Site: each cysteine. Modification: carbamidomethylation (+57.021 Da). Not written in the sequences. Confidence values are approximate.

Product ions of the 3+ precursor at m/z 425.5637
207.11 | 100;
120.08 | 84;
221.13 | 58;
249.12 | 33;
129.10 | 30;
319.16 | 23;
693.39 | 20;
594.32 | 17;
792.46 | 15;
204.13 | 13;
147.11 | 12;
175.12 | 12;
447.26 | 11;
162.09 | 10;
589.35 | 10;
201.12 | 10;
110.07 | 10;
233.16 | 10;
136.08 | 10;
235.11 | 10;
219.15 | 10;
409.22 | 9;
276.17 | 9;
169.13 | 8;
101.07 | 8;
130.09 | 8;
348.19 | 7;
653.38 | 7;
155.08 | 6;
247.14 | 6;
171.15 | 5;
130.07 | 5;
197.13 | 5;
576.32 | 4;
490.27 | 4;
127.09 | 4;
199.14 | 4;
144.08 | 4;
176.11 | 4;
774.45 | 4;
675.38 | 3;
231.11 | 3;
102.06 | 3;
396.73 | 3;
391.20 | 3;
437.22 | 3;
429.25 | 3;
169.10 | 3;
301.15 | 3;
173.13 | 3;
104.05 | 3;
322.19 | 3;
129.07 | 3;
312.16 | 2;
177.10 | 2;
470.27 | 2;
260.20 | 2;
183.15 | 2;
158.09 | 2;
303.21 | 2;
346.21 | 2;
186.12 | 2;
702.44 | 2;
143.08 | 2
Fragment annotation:
mz,ion
147.11,y1 +K
204.13,y2 +G
319.16,y3 +N[Deamidated]
447.26,y4 +K
594.32,y5 +F
693.39,y6 +V
792.46,y7 +V
396.73,y7++
470.27,y8++ +F
235.11,b2 +SF
129.10,y1-H2O
130.09,y1-NH3
186.12,y2-H2O
301.15,y3-H2O
429.25,y4-H2O
207.11,a2
171.15,internal-VV-CO
199.14,internal-VV
219.15,internal-FV-CO
221.13,internal-FT-CO
231.11,internal-FT-H2O
247.14,internal-FV
249.12,internal-FT
276.17,internal-FK
346.21,internal-FVV
348.19,internal-TFV
391.20,internal-FKN[Deamidated]
490.27,internal-VFKN[Deamidated]
120.08,immonium F
Best match: SFTFVVFKN[Deamidated]GK, 0.99
PTMs: deamidation on N9
Monoisotopic mass: 1273.6707 Da
Precursor error: -1.1 ppm
Protein: Carnitine O-palmitoyltransferase 1, liver isoform (CPT1A, P50416)
Position in protein: 456-466
Order taken from the database: S1-F2

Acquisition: Sampled organism(s): Homo sapiens. The proteins underwent trypsin digestion. Fragmentation used: HCD.